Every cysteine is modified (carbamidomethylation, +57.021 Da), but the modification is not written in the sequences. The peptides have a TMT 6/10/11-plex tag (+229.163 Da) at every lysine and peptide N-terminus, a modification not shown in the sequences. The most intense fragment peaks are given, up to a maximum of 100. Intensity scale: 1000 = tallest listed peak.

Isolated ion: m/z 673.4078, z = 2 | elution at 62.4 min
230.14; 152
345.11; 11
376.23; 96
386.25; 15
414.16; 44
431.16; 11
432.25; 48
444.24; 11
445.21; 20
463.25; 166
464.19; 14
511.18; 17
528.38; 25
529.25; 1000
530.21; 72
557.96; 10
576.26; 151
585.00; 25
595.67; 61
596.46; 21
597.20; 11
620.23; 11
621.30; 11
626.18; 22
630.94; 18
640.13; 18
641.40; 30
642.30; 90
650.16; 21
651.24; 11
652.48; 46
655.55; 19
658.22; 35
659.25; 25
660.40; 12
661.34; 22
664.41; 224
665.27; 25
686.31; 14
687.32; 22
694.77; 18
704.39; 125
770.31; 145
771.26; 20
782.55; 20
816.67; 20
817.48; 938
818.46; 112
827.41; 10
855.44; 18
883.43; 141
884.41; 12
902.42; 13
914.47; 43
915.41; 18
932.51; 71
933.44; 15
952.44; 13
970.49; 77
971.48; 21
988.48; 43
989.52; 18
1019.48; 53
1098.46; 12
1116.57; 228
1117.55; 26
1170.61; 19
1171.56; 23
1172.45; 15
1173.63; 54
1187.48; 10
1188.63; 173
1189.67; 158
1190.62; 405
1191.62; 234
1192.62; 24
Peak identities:
y1	376.23
b2	414.16
y2	463.25
y2 isotope	464.19
b3	529.25
b3 isotope	530.21
y3	576.26
b4	642.30
precursor-H2O^2	664.41
y4-NH3	687.32
y4	704.39
b5	770.31
b5 isotope	771.26
y5	817.48
y5 isotope	818.46
b6	883.43
b6 isotope	884.41
y6-H2O	914.47
y6-H2O isotope	915.41
y6	932.51
y6 isotope	933.44
b7	970.49
b7 isotope	971.48
y7	1019.48
First choice: PSDLQLSK
Estimated probability: 99%
Modifications: only the fixed ones
Molecular formula: C54[13C]8H106N12[15N]2O18
Mass error: -0.6 ppm
Explained intensity: 61%
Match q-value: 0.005
Protein's organism: Homo sapiens
Neutral mass: 1344.801 Da

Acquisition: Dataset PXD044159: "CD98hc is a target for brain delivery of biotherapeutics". The biological source of the sample is Homo sapiens. Enzyme used for proteolysis: trypsin. Instrument used: Orbitrap Fusion. Fragmentation used: CID. MS2 resolution: low (0.5 m/z tolerance).